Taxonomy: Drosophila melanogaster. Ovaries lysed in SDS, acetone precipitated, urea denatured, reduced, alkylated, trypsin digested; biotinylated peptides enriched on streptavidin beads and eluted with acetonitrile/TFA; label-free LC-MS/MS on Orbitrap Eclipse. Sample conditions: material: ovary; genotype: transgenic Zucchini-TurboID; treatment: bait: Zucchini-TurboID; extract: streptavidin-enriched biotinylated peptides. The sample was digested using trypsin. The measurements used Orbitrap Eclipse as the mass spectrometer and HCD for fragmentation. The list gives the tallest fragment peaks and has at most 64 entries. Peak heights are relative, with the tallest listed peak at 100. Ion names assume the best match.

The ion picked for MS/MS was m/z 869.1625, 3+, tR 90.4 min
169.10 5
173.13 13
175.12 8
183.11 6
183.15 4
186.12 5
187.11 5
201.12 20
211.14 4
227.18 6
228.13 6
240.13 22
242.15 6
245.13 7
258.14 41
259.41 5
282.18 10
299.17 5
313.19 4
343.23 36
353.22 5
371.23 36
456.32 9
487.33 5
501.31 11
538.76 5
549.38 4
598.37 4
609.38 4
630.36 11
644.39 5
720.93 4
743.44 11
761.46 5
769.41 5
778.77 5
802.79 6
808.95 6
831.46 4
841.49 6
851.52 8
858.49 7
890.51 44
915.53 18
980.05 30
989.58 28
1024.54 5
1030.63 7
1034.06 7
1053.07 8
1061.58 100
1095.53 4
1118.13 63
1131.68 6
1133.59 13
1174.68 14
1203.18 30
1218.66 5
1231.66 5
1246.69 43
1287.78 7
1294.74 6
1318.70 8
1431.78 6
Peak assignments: a2 (173.13), y1 (175.12), b2-H2O (183.11), b2 (201.12), internal LI (227.18), b3-H2O (240.13), b3 (258.14), a4 (343.23), b4-H2O (353.22), b4 (371.23), y4 (501.31), y5 (630.36), y10++ (644.39), y6 (743.44), b14++ (808.95), y21+++ (831.46), b15++ (858.49), y7 (890.51), y15++ (915.53), y16++ (980.05), y8 (989.58), y17++ (1061.58), y18++ (1118.13), y20++ (1203.18), y21++ (1246.69), y10 (1287.78), b12 (1318.70), b13 (1431.78)
Proposed sequence: ISGLIYEETRGVLK[Carbamidomethyl]VFLENVIR [0.90]
Modified residues: carbamidomethylation on K14 | Formula: C119H197N31O34 | Calculated monoisotopic mass: 2604.4639 Da | Precursor mass error: +0.7 ppm | Backbone bonds with an ion: 15 of 21 | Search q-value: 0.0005 | From protein: Histone H4 (His4, P84040) | Protein positions: 47-68 | Precursor neutral mass: 2604.466 Da | Residues whose order the peaks leave open: E8-V12, N19-I21